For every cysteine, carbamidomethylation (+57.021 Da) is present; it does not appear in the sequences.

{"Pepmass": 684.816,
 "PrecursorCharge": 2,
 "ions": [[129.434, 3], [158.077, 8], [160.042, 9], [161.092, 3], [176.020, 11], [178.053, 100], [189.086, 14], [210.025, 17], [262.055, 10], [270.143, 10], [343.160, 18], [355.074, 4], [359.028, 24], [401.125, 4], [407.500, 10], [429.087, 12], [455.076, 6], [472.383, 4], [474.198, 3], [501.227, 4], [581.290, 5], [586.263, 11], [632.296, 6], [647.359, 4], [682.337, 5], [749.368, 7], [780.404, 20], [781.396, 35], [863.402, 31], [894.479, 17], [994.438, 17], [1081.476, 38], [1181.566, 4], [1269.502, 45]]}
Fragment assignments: y9+ (1081.476), y7+ (863.402), DNL internal (343.160), y8+ (994.438), b2+ (189.086), b3-H2O+ (270.143), y6+ (749.368), DNLM internal (474.198), a2+ (161.092)
Ranking:
  TSVSMNTDNLMR: 0.90
PTMs: none
Formula: C53H93N17O21S2
Backbone bonds with an ion: 5 of 11
Order not fixed by the main ion series: T1-S2, T7-R12

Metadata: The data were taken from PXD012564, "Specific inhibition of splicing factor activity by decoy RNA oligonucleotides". The biological source of the sample is Homo sapiens. Recorded for this sample: strain: HEK293; material: nuclear extract; extract: biotinylated RNA oligonucleotide pull-down. Proteolytic enzyme: trypsin. These spectra were measured on Q Exactive. The peak lists were processed by MaxQuant, which moves fragments of known charge to their 1+ m/z.